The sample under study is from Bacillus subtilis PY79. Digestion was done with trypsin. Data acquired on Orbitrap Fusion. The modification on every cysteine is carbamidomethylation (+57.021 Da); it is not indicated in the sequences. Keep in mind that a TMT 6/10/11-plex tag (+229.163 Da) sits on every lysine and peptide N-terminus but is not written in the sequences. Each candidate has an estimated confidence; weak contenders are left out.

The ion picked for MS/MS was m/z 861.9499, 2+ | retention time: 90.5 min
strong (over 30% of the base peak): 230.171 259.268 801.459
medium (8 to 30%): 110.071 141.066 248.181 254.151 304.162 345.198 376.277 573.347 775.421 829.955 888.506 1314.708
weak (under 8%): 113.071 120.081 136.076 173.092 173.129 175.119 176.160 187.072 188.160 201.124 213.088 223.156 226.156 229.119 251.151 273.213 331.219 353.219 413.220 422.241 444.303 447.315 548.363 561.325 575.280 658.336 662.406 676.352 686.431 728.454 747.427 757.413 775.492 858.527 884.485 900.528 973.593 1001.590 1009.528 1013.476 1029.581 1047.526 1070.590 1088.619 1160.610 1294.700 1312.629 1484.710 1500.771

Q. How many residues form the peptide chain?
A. The peptide is 13 residues long.

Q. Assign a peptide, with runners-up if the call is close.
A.
* DPFSVLIM[+15.9949]GVDER, probability 0.99

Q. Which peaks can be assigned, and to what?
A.
230.17 → cleaved tag
1314.71 → y12-CH4SO
304.16 → y2
345.20 → b1
888.51 → b6
775.42 → b5
829.96 → prec-CH4SO^2+
175.12 → y1
676.35 → b4
120.08 → immonium F
1070.59 → y10-CH4SO
747.43 → a5
1001.59 → b7
575.28 → y5
658.34 → b4-H2O
561.33 → a3
757.41 → b5-H2O
884.49 → y8-CH4SO
973.59 → a7

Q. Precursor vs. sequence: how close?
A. m/z calculated: 861.9503. Resulting error: -0.5 ppm.

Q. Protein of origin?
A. Polyisoprenyl-teichoic acid--peptidoglycan teichoic acid transferase TagU (tagU, Q02115), residues 65 to 77; the same sequence is also encoded elsewhere (other genes: 1).

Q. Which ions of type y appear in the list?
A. y1, y2 and y5.